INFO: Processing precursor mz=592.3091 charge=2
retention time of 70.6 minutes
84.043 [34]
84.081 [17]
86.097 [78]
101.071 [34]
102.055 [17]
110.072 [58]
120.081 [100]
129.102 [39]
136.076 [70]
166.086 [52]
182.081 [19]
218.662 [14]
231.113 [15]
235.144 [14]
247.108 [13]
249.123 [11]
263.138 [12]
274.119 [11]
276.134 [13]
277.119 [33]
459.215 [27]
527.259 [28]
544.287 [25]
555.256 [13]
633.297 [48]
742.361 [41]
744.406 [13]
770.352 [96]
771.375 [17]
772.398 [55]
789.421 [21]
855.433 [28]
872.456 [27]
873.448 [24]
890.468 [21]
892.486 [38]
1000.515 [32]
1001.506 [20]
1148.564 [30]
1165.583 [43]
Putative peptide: QYLRVETQF (very high)
Mods: none
Molecular formula: C54H82N14O16
Mass error: +0.3 ppm
Intensity explained: 52%
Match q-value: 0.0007
From protein: Acetyl-CoA carboxylase 1 (ACACA, Q13085)
Protein positions: 993-1001
Protein's organism: Homo sapiens
Neutral mass: 1182.604 Da
Order not shown by the fragments: Q1-Y2, L3-E6
Marked peaks: 86.097: imm L/I, 101.071: a1, 102.055: imm E, 120.081: imm F, 136.076: imm Y, 166.086: y1, 274.119: b2-H2O, 276.134: y2-H2O, 277.119: y2-NH3, 544.287: b4-NH3, 772.398: b6-NH3, 789.421: b6, 872.456: b7-H2O, 873.448: b7-NH3, 890.468: b7, 892.486: y7, 1000.515: b8-H2O, 1001.506: b8-NH3

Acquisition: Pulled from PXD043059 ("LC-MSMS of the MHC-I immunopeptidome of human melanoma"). In terms of species, the sample is from Homo sapiens. Sample details: extract: MHC class I immunoprecipitated peptides. The peptides went into the measurement without being digested by a protease. The spectra were recorded on orbitrap.